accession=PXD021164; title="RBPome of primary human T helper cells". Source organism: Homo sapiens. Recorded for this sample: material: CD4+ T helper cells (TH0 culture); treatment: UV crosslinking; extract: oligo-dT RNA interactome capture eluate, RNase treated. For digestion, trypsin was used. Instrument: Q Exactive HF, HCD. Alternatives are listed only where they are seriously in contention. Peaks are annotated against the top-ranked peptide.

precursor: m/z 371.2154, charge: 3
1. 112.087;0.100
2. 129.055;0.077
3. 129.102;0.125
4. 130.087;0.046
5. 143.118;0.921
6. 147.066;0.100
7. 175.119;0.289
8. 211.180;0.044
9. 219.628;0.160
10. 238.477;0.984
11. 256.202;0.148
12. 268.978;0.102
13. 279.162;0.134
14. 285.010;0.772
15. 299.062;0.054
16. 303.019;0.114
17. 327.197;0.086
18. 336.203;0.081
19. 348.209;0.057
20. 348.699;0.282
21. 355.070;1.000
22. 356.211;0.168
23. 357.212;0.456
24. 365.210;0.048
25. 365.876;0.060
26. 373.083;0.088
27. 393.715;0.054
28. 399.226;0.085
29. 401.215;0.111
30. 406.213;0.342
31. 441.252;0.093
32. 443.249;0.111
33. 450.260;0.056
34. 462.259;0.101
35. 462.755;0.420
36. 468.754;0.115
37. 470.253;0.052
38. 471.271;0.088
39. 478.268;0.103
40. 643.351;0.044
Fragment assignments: imm(R-NH3) 112.087, a1 143.118, y1 175.119, y5^3 238.477, a2 256.202, y4^2 279.162, y5-H2O^2 348.209, y5-NH3^2 348.699, y5^2 357.212, prec-H2O^3 365.210, b3 399.226, y3 401.215, y6-NH3^2 406.213, y7-H2O^2 462.259, y7-NH3^2 462.755, y7^2 471.271
Best hit: [+57.0215]-IIDRRPER
How sure: 0.85
Other contenders: none close
Mods: carbamidomethylation on the N-terminus
Elemental formula: C46H82N18O14
Precursor mass error: -1.3 ppm
Explained intensity: 55%
Bonds covered: 5 of 7
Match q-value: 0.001
Source protein: SERPINE1 mRNA-binding protein 1 (SERBP1, Q8NC51)
Position in protein: 123-130
Protein's organism: Homo sapiens
Precursor neutral mass: 1110.624 Da
Order not fixed by the main ion series: I2-D3, P6-E7